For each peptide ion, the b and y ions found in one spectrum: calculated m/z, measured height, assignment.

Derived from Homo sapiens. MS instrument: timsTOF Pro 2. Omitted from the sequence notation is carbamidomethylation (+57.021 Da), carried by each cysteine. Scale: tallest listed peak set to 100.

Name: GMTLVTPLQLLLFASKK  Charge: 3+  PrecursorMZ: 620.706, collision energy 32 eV
{290.117, 100} [b3]
{403.201, 37} [b4]
{433.277, 15} [y4]
{580.345, 82} [y5]
{629.400, 63} [y11²⁺]
{679.924, 75} [y12²⁺]
{693.429, 73} [y6]
{729.458, 54} [y13²⁺]
{806.513, 34} [y7]
{919.598, 36} [y8]
{1047.656, 73} [y9]
{1257.793, 16} [y11]

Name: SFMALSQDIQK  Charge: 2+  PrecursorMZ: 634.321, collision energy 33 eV
{235.108, 74} [b2]
{275.171, 12} [y2]
{366.148, 59} [b3]
{388.255, 28} [y3]
{437.185, 32} [b4]
{503.282, 15} [y4]
{550.269, 33} [b5]
{631.341, 57} [y5]
{718.373, 82} [y6]
{831.457, 78} [y7]
{880.387, 12} [b8]
{902.494, 100} [y8]
{1033.535, 83} [y9]

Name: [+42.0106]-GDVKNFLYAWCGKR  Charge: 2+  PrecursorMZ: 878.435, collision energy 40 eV
{314.135, 70} [b3]
{360.235, 26} [y3]
{442.230, 29} [b4]
{520.266, 79} [y4]
{556.273, 76} [b5]
{703.341, 55} [b6]
{706.345, 40} [y5]
{777.382, 27} [y6]
{940.446, 59} [y7]
{979.488, 14} [b8]
{1050.526, 41} [b9]
{1053.530, 44} [y8]
{1200.598, 32} [y9]
{1314.641, 100} [y10]
{1442.736, 50} [y11]
{1581.752, 32} [b13]

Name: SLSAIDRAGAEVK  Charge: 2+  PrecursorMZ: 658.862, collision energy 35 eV
{587.304, 62} [b6]
{730.421, 62} [y7]
{845.448, 47} [y8]
{871.463, 98} [b9]
{958.532, 22} [y9]
{1029.569, 22} [y10]
{1071.543, 100} [b11]
{1116.601, 22} [y11]
{1170.611, 24} [b12]

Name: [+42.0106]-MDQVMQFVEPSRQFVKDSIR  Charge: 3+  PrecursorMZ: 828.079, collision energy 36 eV
{288.203, 18} [y2]
{289.085, 37} [b2]
{375.235, 54} [y3]
{417.144, 100} [b3]
{432.751, 51} [y7²⁺]
{490.262, 22} [y4]
{516.212, 51} [b4]
{574.830, 21} [y9²⁺]
{618.346, 8} [y10²⁺]
{618.357, 25} [y5]
{647.253, 38} [b5]
{666.873, 39} [y11²⁺]
{717.425, 8} [y6]
{731.394, 59} [y12²⁺]
{775.311, 22} [b6]
{780.928, 33} [y13²⁺]
{854.462, 67} [y14²⁺]
{864.494, 24} [y7]
{918.492, 54} [y15²⁺]
{922.380, 52} [b7]
{984.012, 64} [y16²⁺]
{992.552, 7} [y8]
{1033.546, 43} [y17²⁺]
{1097.576, 24} [y18²⁺]
{1155.089, 62} [y19²⁺]

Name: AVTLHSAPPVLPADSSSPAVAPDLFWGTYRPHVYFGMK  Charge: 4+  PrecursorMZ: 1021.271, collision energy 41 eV
{487.277, 16} [b10²⁺]
{522.303, 44} [b5]
{543.819, 40} [b11²⁺]
{609.336, 41} [b6]
{627.864, 17} [b13²⁺]
{680.373, 100} [b7]
{728.893, 36} [b15²⁺]
{815.925, 67} [b17²⁺]
{973.547, 70} [b10]
{1086.631, 70} [b11]
{1093.038, 17} [y18²⁺]
{1178.091, 49} [y20²⁺]
{1226.617, 57} [y21²⁺]
{1270.133, 73} [y22²⁺]
{1357.165, 33} [y24²⁺]
{1369.747, 51} [b14]
{1498.724, 36} [y27²⁺]

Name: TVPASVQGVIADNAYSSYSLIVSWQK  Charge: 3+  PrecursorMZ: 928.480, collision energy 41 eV
{275.171, 28} [y2]
{456.245, 33} [b5]
{461.251, 68} [y3]
{548.283, 55} [y4]
{555.314, 62} [b6]
{562.311, 50} [y9²⁺]
{647.351, 78} [y5]
{649.343, 51} [y11²⁺]
{683.372, 15} [b7]
{740.394, 58} [b8]
{760.435, 91} [y6]
{839.462, 56} [b9]
{873.519, 27} [y7]
{916.447, 13} [y16²⁺]
{952.546, 100} [b10]
{960.551, 60} [y8]
{1123.615, 13} [y9]
{1164.597, 38} [y21²⁺]
{1210.647, 29} [y10]
{1292.158, 74} [y24²⁺]
{1297.679, 37} [y11]
{1323.690, 14} [b14]
{1460.742, 14} [y12]
{1660.818, 58} [b17]